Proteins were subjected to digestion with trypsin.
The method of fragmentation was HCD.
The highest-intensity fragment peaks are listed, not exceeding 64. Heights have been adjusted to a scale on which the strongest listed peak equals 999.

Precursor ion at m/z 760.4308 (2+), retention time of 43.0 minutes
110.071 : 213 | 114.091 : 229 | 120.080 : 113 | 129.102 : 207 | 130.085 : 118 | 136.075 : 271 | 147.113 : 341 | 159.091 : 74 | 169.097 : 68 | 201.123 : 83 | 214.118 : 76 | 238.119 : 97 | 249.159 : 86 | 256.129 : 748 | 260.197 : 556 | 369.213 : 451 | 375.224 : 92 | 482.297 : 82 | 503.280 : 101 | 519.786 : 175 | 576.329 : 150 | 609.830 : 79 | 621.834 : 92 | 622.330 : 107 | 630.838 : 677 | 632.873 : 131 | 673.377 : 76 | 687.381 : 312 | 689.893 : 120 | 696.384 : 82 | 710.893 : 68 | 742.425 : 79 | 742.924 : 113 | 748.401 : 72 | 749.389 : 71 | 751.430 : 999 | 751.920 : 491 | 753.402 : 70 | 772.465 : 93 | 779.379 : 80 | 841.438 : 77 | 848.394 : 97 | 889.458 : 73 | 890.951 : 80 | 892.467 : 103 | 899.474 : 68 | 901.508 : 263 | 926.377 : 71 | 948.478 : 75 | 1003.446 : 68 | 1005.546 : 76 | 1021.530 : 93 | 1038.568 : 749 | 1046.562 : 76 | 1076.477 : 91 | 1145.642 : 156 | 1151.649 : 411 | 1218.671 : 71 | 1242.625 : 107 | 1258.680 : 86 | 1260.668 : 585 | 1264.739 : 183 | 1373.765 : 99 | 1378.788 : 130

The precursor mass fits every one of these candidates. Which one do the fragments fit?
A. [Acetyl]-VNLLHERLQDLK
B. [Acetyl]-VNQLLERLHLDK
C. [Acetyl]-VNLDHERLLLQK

Candidate A. Matched b and y ion counts: 22 for A, 10 for B and 11 for C.

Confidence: 99%
Fragment ions:
y1 +K 147.11
y2 +L 260.20
y3 +D 375.22
y4 +Q 503.28
y6 +RL 772.47
y7 +E 901.51
y8 +H 1038.57
y8++ 519.79
y9 +L 1151.65
y9++ 576.33
y10 +L 1264.74
y10++ 632.87
y11 +N 1378.79
y11++ 689.89
b2 +[Acetyl]-VN 256.13
b3 +L 369.21
b4 +L 482.30
b6 +HE 748.40
b9 +RLQ 1145.64
b10 +D 1260.67
b10++ 630.84
b11++ +L 687.38
y1-H2O 129.10
y1-NH3 130.09
b2-H2O 238.12
b10-H2O++ 621.83
b10-NH3++ 622.33
a1 114.09
precursor-H2O++ 751.43
precursor-NH3++ 751.92
immonium H 110.07